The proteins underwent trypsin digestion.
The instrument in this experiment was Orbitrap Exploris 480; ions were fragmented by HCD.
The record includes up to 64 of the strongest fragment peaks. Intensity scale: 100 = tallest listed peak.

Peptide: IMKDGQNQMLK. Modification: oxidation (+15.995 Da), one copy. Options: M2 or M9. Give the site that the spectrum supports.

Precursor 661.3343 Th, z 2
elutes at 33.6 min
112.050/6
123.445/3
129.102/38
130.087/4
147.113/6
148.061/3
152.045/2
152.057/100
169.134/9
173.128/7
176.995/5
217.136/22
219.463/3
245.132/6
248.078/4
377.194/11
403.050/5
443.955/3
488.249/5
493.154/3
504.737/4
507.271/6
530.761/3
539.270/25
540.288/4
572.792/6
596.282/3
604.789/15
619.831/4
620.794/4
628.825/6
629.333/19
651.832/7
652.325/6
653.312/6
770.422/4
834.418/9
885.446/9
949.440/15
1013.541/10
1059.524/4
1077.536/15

It sits on M9: IMKDGQNQM[+15.9949]LK. What is seen for y9²⁺ at 539.270, y8 at 949.440 and y9 at 1077.536 fits M9 and does not fit M2.

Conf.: 99%
Fragment assignments:
ion	m/z
y1-H2O	129.102
y1-NH3	130.087
y1	147.113
a2	217.136
b2	245.132
b4	488.249
y9-CH4SO²⁺	507.271
y9-NH3²⁺	530.761
y9²⁺	539.270
y10-CH4SO²⁺	572.792
y10-NH3²⁺	596.282
y10²⁺	604.789
precursor-CH4SO²⁺	629.333
precursor-H2O²⁺	652.325
y7	834.418
y8-CH4SO	885.446
y8	949.440
y9-CH4SO	1013.541
y9-H2O	1059.524
y9	1077.536